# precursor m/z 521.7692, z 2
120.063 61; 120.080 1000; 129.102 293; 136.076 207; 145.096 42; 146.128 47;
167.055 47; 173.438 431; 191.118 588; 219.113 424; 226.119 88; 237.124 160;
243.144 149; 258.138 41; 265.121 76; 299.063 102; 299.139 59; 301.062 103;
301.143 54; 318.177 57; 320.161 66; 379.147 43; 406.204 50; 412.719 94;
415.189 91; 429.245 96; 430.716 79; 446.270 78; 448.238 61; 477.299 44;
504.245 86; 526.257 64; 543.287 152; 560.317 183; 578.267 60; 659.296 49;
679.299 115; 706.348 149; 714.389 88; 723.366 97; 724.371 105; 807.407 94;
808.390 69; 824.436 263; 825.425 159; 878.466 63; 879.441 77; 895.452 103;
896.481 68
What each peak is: 318.18 -> y3; 446.27 -> y4; 560.32 -> y5; 723.37 -> y6; 824.44 -> y7; 412.72 -> y7^2; 895.45 -> y8; 448.24 -> y8^2; 219.11 -> b2; 320.16 -> b3; 129.10 -> y1-H2O; 243.14 -> y2-H2O; 429.25 -> y4-NH3; 543.29 -> y5-NH3; 706.35 -> y6-NH3; 807.41 -> y7-NH3; 191.12 -> a2; 237.12 -> internal-TY-CO; 265.12 -> internal-TY; 120.08 -> immonium F; 136.08 -> immonium Y
Plausible peptides:
1) FATYNKGNK [confident, 99%]
Elemental formula: C47H71N13O14; Calculated monoisotopic mass: 1041.5243 Da; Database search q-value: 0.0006; Protein's organism: Fusobacterium nucleatum; Precursor neutral mass: 1041.524 Da

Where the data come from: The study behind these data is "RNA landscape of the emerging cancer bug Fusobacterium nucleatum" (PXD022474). Species: Fusobacterium nucleatum subsp. nucleatum ATCC 23726. Recorded for this sample: strain: ATCC 23726. Digested with trypsin. MS2 spectra: HCD, acquired on Orbitrap Fusion.